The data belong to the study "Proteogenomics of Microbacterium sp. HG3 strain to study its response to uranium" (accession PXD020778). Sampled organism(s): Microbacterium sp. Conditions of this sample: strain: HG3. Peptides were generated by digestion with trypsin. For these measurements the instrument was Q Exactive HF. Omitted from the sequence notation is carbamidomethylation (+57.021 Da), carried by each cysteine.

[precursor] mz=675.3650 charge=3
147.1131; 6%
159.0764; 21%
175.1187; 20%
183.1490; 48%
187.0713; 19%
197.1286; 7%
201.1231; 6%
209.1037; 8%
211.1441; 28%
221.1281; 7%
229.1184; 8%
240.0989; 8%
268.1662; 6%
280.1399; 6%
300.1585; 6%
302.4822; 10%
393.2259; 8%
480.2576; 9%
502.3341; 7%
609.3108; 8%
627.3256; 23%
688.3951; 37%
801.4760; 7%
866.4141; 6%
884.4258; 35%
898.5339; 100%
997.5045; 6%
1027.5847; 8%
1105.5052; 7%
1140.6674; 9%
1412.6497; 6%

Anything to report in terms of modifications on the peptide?
Negative.

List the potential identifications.
HAALSFEQLEPLGELTLR [99%]

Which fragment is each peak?
175.1187	y1
502.3341	y4
688.3951	y6
801.4760	y7
898.5339	y8
1027.5847	y9
1140.6674	y10
209.1037	b2
280.1399	b3
393.2259	b4
480.2576	b5
627.3256	b6
884.4258	b8
997.5045	b9
609.3108	b6-18
866.4141	b8-18
159.0764	internal GE-28
183.1490	internal PL-28
187.0713	internal GE
201.1231	internal LS
211.1441	internal PL
268.1662	internal PLG

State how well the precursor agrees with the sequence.
The calculated m/z is 675.3652, so the error is -0.3 ppm.